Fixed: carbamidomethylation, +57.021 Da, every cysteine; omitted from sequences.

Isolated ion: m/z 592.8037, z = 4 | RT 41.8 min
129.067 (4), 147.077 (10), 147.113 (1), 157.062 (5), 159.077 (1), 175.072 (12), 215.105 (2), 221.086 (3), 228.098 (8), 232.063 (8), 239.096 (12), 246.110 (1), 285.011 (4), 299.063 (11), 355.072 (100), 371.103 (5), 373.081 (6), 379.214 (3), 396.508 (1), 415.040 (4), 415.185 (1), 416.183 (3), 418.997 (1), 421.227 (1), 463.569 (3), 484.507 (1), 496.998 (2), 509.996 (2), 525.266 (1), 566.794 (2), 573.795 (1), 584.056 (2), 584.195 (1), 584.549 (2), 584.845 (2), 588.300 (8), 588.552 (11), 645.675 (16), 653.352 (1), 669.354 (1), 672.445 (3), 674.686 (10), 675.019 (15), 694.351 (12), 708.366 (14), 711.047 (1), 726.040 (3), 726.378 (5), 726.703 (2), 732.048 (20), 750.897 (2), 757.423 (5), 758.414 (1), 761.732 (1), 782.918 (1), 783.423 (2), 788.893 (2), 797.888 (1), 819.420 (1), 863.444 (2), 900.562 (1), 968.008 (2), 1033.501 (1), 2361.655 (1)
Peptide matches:
1. SSATSPISHLPGSLM(+15.99)EPVEKER 0.90
PTMs: oxidation on M15; Share of listed intensity explained: 43%; Source protein: FAST kinase domain-containing protein 4 (TBRG4, Q969Z0); Taxon: Homo sapiens; Observed mass: 2367.186 Da; Residues the ladder does not order: P6-S8, P11-S13, M15-E16, P17-R22
Labelled peaks: a2 (147.077), b2-H2O (157.062), b2 (175.072), b3-H2O (228.098), b3 (246.110), y6++ (379.214), b5-H2O (416.183), y9++ (573.795), parent-H2O++++ (588.300), parent-NH3++++ (588.552), y17+++ (645.675), y18+++ (674.686), y18+++ iso1 (675.019), y12++ (694.351), y19+++ (708.366), y20+++ (732.048), y13++ (750.897), y6 (757.423), y14++ (819.420), y17++ (968.008), y8 (1033.501)

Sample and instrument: The sample under study is from Homo sapiens. Method used for fragmentation: HCD.